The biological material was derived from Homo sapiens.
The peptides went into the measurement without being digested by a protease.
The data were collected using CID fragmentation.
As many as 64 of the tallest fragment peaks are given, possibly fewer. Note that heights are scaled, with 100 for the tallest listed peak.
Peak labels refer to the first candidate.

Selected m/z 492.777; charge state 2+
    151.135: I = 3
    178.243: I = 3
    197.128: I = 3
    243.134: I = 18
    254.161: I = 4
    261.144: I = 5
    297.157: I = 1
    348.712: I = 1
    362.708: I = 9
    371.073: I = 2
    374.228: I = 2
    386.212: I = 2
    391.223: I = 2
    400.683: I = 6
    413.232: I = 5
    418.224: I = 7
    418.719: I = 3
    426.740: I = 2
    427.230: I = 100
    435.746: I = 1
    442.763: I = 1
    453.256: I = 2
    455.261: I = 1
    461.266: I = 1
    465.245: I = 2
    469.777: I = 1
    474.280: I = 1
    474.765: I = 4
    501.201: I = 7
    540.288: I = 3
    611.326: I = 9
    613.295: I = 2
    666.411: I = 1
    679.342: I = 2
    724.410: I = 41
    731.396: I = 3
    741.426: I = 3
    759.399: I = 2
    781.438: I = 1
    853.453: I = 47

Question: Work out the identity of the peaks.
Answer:
- b8^2, 427.230
- b8, 853.453
- b7, 724.410
- y2-H2O, 243.134
- b6, 611.326
- b7^2, 362.708
- b8-H2O^2, 418.224
- y2, 261.144
- b2, 254.161
- b8-NH3^2, 418.719
- y7, 731.396
- b5, 540.288
- y3, 374.228
- b4, 453.256
- b6-H2O^2, 297.157

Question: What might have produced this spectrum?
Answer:
1. RPQASALEL, probability 0.99